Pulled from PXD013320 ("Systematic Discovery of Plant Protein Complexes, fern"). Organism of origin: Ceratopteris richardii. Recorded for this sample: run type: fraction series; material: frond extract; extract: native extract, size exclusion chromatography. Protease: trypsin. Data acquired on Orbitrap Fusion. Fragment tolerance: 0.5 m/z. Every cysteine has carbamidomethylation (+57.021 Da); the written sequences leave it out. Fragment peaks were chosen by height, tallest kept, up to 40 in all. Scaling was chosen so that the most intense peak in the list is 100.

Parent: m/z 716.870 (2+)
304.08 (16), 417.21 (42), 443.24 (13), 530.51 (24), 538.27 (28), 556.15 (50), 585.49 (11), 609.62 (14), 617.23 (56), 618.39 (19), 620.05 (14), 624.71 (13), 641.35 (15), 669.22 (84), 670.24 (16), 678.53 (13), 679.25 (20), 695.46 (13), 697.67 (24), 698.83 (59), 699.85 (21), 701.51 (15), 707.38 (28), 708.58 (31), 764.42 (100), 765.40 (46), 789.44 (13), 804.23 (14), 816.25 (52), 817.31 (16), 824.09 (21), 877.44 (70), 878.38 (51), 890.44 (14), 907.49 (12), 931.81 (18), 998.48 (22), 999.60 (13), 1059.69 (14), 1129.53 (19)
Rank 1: (-17.03)-QEDSIIFSLIER (prob. 99%)
Modified residues: cyclisation to pyroglutamate on the N-terminus; Molecular formula: C64H101N15O22; Monoisotopic mass: 1431.7246 Da; Share of listed intensity explained: 62%; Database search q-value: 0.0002; Protein: chorismate mutase (KP509_21G045300, A0A8T2SBE9)
Matched peaks:
304.08  y2
417.21  y3
617.23  y5
764.42  y6
877.44  y7
556.15  b5
669.22  b6
816.25  b7
1129.53  b10
538.27  b5-H2O
998.48  b9-H2O
618.39  y5 iso1
670.24  b6 iso1
765.40  y6 iso1
817.31  b7 iso1
878.38  y7 iso1
999.60  b9-H2O iso1